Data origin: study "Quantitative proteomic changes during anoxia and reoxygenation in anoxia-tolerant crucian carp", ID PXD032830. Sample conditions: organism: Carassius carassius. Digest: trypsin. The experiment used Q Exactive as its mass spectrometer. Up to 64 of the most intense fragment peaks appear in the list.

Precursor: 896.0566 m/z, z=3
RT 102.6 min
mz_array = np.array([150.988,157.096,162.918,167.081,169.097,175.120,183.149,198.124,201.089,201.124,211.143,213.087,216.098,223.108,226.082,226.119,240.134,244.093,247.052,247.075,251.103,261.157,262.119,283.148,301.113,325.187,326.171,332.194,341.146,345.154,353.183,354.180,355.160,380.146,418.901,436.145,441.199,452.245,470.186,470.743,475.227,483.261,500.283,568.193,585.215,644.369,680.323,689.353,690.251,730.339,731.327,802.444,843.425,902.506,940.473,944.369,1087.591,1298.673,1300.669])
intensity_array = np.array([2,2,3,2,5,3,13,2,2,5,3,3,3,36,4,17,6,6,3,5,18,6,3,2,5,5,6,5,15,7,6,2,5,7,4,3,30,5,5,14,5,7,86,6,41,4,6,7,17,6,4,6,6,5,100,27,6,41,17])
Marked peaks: 261.157 is y2 +NK, 332.194 is y3 +A, 500.283 is y5 +PA, 730.339 is y7 +DD, 843.425 is y8 +L, 940.473 is y9 +P, 470.743 is y9(2+), 244.093 is b2 +NE, 301.113 is b3 +G, 690.251 is b6 +C(cam)TQ, 483.261 is y5-NH3, 226.082 is b2-H2O, 216.098 is a2, 240.134 is int. PAA, 326.171 is int. DIP, 341.146 is int. PQD, 354.180 is int. QPQ, 355.160 is int. DPAA, 441.199 is int. PLDD, 470.186 is int. PQDE, 585.215 is int. PQDED
Putative peptide: NEGC(cam)TQPQDEDIMDIPLDDPAANK
Probability: 0.90
Modified residues: carbamidomethylation on C4 | Molecular formula: C109H172N30O45S2 | Calculated mass: 2685.1534 Da | Share of listed intensity explained: 55% | Bond coverage: 9 of 23 | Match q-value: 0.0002 | Precursor neutral mass: 2685.148 Da